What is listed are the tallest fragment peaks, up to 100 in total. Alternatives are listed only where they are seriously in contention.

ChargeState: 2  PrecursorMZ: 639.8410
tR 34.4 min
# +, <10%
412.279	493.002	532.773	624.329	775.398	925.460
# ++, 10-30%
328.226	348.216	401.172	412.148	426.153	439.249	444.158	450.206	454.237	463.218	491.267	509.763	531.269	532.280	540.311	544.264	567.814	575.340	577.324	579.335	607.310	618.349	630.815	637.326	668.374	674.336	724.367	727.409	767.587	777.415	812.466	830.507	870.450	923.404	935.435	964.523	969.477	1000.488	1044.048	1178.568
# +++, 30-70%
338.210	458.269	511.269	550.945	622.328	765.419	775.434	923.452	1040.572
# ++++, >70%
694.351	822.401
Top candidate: ELLTQGFVESR
Match probability: 0.90
Modifications: none | Elemental formula: C56H91N15O19 | Precursor error: +4.6 ppm | Cleavages seen: 4 of 10 | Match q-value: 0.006 | Protein: Transcriptional regulator, GntR family (BruAb2_0320, Q579D2) | Protein's organism: Brucella abortus | Residues the ladder does not order: E1-L3, F7-R11
Annotation:
- 328.226: a3
- 338.210: b3-H2O
- 439.249: b4-H2O
- 463.218: internal FVES
- 509.763: y9-H2O^2
- 624.329: b6-H2O
- 637.326: y5
- 694.351: y6
- 822.401: y7
- 923.452: y8
- 1000.488: b9-NH3

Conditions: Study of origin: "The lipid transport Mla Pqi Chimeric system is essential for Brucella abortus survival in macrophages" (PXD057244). This one is from Brucella abortus. Cells lysed with DDM buffer and sonicated; avidin blocking; MpcA-StrepTag affinity purification on MagStrep XT beads; FASP tryptic digestion; LC-MS/MS on a timsTOF Pro. Conditions of this sample: material: cell lysate; extract: Strep-tag affinity pull-down of MpcA (MagStrep XT beads). Proteins were proteolysed with trypsin. The measurements were made on timsTOF Pro.